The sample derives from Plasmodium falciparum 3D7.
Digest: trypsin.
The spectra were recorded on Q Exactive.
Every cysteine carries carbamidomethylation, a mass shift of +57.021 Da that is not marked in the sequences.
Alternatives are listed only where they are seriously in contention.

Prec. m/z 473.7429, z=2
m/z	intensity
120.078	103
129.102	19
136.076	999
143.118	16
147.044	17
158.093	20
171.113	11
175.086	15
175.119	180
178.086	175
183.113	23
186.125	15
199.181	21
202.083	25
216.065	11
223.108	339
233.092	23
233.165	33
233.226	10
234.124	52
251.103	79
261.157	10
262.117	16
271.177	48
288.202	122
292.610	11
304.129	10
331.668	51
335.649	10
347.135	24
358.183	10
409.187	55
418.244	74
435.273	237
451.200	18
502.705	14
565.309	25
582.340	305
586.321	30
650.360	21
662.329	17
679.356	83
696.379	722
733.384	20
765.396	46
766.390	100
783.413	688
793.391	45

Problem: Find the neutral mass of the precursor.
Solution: 945.471 Da, i.e. (m/z − 1.00728) × 2.

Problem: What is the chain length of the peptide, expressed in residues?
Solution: 7 amino acid residues.

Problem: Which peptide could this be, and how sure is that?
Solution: {"YSNFFLR": "99%"}

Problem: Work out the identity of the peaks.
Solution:
imm(F) 120.08
imm(Y) 136.08
y1-17 158.09
y1 175.12
internal SN 202.08
a2 223.11
b2-18 233.09
internal NF-28 234.12
b2 251.10
internal NF 262.12
y2-17 271.18
y2 288.20
b3-18 347.14
internal NFF 409.19
y3-17 418.24
y3 435.27
y4-17 565.31
y4 582.34
y5-17 679.36
y5 696.38
y6-18 765.40
y6-17 766.39
y6 783.41

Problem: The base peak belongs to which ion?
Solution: At m/z 136.076: imm(Y), corresponding to the immonium ion of tyrosine.

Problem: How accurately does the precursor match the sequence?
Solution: With a calculated m/z of 473.7427, the error comes to +0.4 ppm.